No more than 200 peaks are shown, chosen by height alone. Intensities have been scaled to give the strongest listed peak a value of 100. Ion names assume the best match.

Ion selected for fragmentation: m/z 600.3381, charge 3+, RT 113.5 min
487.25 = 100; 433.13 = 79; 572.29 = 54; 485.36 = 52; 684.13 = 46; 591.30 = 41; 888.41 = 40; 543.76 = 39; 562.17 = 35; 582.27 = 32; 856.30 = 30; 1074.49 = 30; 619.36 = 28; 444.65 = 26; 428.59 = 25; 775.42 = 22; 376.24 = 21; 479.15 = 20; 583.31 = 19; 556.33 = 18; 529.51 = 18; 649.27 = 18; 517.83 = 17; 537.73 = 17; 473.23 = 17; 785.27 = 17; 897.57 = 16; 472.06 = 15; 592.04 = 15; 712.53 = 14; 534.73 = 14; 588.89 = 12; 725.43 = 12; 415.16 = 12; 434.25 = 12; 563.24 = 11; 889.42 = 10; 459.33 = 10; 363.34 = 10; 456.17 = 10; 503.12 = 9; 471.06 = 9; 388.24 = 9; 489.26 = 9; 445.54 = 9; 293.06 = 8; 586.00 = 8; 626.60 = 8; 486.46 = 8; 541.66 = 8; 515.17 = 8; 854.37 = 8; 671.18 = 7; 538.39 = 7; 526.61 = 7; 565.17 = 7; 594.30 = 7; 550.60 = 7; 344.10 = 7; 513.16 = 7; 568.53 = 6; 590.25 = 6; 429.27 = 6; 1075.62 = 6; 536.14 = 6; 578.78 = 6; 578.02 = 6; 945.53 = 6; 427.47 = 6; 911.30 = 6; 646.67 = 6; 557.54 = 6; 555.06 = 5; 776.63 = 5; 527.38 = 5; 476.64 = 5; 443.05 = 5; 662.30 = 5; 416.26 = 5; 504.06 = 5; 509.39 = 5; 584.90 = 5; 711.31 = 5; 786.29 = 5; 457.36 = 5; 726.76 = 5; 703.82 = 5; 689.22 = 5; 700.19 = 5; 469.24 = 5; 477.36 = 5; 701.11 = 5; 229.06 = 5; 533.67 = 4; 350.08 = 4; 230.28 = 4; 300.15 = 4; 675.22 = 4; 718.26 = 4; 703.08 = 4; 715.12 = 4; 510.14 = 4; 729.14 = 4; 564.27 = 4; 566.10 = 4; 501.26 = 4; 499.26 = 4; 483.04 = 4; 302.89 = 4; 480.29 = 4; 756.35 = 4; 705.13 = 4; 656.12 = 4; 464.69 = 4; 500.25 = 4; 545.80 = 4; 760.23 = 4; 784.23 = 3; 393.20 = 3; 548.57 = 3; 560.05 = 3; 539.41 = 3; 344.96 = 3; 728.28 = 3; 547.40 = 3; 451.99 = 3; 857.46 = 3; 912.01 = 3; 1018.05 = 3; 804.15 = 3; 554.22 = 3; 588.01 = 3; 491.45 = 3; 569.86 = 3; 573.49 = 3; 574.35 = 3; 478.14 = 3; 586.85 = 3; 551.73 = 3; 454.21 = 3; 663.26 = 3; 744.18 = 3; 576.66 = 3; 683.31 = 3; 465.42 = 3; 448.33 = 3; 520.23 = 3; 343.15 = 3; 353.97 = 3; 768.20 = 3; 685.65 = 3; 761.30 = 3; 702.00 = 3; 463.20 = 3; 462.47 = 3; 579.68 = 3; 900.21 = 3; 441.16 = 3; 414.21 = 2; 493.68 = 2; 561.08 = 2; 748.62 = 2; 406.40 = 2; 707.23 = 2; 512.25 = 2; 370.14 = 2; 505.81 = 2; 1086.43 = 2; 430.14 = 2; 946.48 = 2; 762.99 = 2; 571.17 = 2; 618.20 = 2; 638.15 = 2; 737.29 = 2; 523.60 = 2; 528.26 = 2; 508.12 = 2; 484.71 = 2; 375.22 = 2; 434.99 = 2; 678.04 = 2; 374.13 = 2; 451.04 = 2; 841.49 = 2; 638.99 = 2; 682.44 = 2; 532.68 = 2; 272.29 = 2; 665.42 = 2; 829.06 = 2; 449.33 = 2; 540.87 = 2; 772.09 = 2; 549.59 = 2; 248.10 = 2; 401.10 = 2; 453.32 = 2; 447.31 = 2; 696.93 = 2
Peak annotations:
- 376.24: y1
- 433.13: y2
- 562.17: y3
- 725.43: y4
- 363.34: y4(2+)
- 854.37: y5
- 456.17: y6(2+)
- 515.17: b3
- 662.30: b4
- 775.42: b5
- 888.41: b6
- 444.65: b6(2+)
- 945.53: b7
- 473.23: b7(2+)
- 1074.49: b8
- 537.73: b8(2+)
- 619.36: b9(2+)
- 684.13: b10(2+)
- 712.53: b11(2+)
- 415.16: y2-18
- 487.25: a3
- 434.25: y2+i
- 563.24: y3+i
- 663.26: b4+i
- 889.42: b6+i
- 946.48: b7+i
- 1075.62: b8+i
Best candidate: (+229.16)-DGLFLIGEYEGK(+229.16), 99%
PTMs: a TMT 6/10/11-plex tag on the N-terminus and a TMT 6/10/11-plex tag on K12 | Elemental formula: C78[13C]8H133N15[15N]2O24 | Calculated monoisotopic mass: 1797.9918 Da | Mass error: +0.3 ppm | Matched intensity: 35% | Bond coverage: 9 of 11 | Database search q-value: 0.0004 | Source protein: Cadherin-17 (Cdh17, Q9R100) | Location: 390-401 | Protein's organism: Mus musculus | Neutral mass: 1797.992 Da

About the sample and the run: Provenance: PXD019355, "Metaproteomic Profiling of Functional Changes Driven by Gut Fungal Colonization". The sample material stems from Mus musculus. Sample conditions: material: jejunal tissue. Protease: trypsin. Mass spectrometer: Orbitrap Fusion Lumos. Fragmentation method: CID. Fragment m/z values are accurate only to about 0.5.